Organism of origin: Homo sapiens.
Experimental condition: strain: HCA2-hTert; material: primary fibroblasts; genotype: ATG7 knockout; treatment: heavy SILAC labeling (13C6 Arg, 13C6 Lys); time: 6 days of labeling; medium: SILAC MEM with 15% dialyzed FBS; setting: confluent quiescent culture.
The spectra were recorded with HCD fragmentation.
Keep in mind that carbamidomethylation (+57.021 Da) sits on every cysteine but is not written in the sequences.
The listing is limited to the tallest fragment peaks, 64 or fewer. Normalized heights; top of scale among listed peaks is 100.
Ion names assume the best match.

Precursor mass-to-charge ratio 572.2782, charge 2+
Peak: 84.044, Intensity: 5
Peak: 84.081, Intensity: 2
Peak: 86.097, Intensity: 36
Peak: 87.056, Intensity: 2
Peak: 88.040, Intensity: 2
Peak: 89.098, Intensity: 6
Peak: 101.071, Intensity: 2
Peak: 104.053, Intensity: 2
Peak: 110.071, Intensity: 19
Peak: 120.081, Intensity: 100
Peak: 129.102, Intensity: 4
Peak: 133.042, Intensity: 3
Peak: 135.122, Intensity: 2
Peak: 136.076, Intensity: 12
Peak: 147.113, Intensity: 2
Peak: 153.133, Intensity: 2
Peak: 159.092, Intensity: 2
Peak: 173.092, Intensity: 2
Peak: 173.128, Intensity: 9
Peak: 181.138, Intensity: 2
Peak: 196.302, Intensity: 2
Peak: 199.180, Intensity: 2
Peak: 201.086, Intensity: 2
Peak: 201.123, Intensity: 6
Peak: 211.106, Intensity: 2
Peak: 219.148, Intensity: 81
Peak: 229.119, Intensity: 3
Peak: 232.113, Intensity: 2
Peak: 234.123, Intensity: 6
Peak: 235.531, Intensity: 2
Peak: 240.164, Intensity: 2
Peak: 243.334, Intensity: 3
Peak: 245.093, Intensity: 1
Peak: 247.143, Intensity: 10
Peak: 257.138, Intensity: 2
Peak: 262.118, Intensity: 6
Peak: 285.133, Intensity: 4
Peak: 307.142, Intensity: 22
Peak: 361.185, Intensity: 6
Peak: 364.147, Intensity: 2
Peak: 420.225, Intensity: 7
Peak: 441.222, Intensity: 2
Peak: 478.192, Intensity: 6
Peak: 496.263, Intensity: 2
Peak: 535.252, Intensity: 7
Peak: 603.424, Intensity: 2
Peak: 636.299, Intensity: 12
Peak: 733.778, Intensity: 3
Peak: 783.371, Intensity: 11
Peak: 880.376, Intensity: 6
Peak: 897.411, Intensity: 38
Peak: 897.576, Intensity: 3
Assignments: 147.113 (y1+ +K), 307.142 (y2+ +C), 420.225 (y3+ +I), 535.252 (y4+ +D), 636.299 (y5+ +T), 783.371 (y6+ +F), 897.411 (y7+ +N), 247.143 (b2+ +FV), 361.185 (b3+ +N), 129.102 (y1-H2O+), 880.376 (y7-NH3+), 219.148 (a2+), 201.123 (internal-DI-CO), 229.119 (internal-DI), 234.123 (internal-NF-CO), 262.118 (internal-NF), 364.147 (internal-FTD), 478.192 (internal-NFTD), 84.081 (imm(K-NH3)), 86.097 (imm(L/I)), 87.056 (imm(N)), 88.040 (imm(D)), 120.081 (imm(F)), 133.042 (imm(C(cam)))
Rank 1: FVNFTDICK
Confidence: 99%
Calculated monoisotopic mass: 1142.5430 Da
Precursor mass error: -1.0 ppm
Matched intensity: 79%
Cleavages seen: 7 of 8
Source protein: Eukaryotic translation initiation factor 2 subunit 2 (EIF2S2, P20042)
Position in protein: 219-227
Measured neutral mass: 1142.542 Da